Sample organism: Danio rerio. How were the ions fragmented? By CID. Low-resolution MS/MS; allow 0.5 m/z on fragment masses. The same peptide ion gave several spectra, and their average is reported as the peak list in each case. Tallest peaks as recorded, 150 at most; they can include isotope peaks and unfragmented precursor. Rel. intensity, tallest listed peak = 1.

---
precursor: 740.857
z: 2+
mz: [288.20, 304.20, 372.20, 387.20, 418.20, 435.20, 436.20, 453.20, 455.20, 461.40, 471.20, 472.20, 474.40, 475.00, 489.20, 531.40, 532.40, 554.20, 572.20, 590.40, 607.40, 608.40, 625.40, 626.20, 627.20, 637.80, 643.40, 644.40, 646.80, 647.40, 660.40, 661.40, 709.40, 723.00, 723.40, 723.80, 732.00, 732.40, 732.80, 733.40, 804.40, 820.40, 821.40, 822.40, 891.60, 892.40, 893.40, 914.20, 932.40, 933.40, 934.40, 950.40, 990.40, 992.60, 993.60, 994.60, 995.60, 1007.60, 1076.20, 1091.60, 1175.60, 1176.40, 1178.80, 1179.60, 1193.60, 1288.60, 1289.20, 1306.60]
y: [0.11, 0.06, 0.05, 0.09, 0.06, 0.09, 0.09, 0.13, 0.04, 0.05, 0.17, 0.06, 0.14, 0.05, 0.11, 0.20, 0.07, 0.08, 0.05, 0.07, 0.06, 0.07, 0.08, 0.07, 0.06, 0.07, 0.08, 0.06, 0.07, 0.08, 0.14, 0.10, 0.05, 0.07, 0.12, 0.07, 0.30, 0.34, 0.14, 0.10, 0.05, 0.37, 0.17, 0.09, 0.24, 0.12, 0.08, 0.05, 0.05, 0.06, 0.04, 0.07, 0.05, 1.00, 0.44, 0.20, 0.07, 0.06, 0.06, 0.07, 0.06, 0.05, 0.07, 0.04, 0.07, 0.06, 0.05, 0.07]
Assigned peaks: y_2 288.20; b_4-18 372.20; y_3 387.20; a_5 461.40; b_5-18 471.20; y_4 474.40; b_5 489.20; y_5 531.40; y_5 iso1 532.40; b_6 590.40; b_7-18 or y_6-17 643.40; y_6 660.40; b_7 661.40; parent-18^2 732.00; b_8-17 804.40; y_7 820.40; b_8 821.40; b_8 iso1 822.40; y_8 891.60; y_8 iso1 892.40; b_9-18 932.40; b_9-17 933.40; b_9-17 iso1 934.40; b_9 950.40; b_10-17 990.40; y_9 992.60; y_9 iso1 993.60; b_10 1007.60; y_10 1091.60; b_12-18 1175.60; b_12-18 iso1 1176.40; b_12 1193.60; b_13-18 1288.60; b_13 1306.60
Top hit: STNSVTAC(cam)EGSVLR
Conf.: 0.99
Other possibilities: nothing close
Modifications: carbamidomethylation on C8